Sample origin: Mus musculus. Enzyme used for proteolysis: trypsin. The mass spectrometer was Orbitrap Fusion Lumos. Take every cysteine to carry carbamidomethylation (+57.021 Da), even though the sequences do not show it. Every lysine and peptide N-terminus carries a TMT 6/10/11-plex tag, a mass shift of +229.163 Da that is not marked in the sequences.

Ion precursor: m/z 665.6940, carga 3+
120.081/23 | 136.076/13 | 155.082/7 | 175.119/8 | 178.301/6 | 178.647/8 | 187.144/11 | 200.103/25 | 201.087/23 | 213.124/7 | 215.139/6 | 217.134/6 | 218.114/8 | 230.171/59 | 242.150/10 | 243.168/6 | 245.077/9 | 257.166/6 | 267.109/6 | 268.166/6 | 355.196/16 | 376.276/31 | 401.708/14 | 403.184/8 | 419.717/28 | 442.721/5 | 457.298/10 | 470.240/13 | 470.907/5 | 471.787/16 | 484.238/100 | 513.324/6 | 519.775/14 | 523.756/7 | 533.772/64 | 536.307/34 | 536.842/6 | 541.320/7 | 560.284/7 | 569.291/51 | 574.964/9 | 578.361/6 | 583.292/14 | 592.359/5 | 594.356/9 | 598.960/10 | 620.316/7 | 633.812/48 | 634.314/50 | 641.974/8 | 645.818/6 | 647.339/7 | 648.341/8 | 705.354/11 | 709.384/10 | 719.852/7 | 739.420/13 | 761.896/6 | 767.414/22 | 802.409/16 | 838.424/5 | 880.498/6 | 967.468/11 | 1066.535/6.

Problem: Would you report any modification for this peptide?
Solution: No modifications to list.

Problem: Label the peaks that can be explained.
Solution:
y2: 218.114
b2: 457.298
b3: 594.356
b4: 709.384
b4²⁺: 355.196
b5: 838.424
b5²⁺: 419.717
b6: 967.468
b6²⁺: 484.238
b7: 1066.535
b7²⁺: 533.772
b8²⁺: 569.291
b9²⁺: 633.812
y2-H2O: 200.103
y2-NH3: 201.087
b8-H2O²⁺: 560.284
intact tag: 230.171
b9²⁺+i: 634.314

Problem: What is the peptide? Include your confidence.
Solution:
1. QVHDEEVAELLATLQA (confidence 99%)

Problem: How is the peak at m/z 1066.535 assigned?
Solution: The peak at m/z 1066.535 belongs to b7, i.e. the first 7 residues (QVHDEEV), charge 1+.

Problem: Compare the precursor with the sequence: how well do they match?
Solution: The computed m/z is 665.6914; the error is therefore +3.9 ppm.